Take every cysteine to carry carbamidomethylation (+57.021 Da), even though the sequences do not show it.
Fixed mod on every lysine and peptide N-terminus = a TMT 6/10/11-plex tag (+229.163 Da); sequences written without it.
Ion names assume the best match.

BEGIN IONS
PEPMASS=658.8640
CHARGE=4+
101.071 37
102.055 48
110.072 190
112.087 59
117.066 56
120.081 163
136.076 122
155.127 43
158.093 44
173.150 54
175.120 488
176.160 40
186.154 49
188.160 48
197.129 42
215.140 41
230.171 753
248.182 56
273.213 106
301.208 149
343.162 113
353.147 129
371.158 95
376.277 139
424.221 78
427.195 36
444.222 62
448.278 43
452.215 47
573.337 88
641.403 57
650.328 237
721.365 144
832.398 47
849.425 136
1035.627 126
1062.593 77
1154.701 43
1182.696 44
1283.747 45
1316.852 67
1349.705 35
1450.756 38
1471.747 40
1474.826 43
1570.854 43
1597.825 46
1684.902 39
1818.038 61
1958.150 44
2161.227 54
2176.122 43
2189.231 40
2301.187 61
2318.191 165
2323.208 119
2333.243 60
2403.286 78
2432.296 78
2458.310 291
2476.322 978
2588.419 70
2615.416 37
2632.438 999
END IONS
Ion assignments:
* 175.120 = y1 +R
* 444.222 = y4 +GPD
* 1062.593 = y7 +NFK
* 1349.705 = y10 +TGE
* 1450.756 = y11 +T
* 1597.825 = y12 +F
* 301.208 = b1 +A
* 448.278 = b2 +F
* 1035.627 = b5 +TKE
* 1182.696 = b6 +F
* 1283.747 = b7 +T
* 1570.854 = b10 +TGE
* 1684.902 = b11 +N
* 2189.231 = b13 +FK
* 2458.310 = b16 +GPD
* 158.093 = y1-17
* 427.195 = y4-17
* 273.213 = a1
* 1154.701 = a6
* 2161.227 = a13
* 2632.438 = p
* 102.055 = imm E
* 112.087 = imm R-17
* 120.081 = imm F
* 230.171 = intact tag
Sequence: AFTKEFTTGENFKGPDR
Match probability: 0.99
Elemental formula: C111[13C]12H189N26[15N]3O34
Mass error: +0.1 ppm
Intensity explained: 49%
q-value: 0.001
From protein: Sulfhydryl oxidase 2 (QSOX2, Q6ZRP7)
Observed mass: 2631.427 Da

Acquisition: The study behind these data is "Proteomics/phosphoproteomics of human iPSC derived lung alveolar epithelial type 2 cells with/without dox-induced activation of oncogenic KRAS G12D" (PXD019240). In terms of species, the sample is from Homo sapiens. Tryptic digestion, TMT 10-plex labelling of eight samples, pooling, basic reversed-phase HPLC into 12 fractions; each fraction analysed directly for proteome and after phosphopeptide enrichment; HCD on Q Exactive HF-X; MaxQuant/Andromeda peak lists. The sample: strain: iPSC line with NKX2-1 GFP and SFTPC tdTomato reporters; material: iPSC-derived alveolar epithelial type 2 cells; genotype: doxycycline-inducible KRAS G12D in AAVS1; extract: whole proteome; tmt mix: doxycycline vs vehicle. Cleavage enzyme: trypsin. The mass spectrometer was Q Exactive HF-X. The peak lists were processed by MaxQuant, which moves fragments of known charge to their 1+ m/z.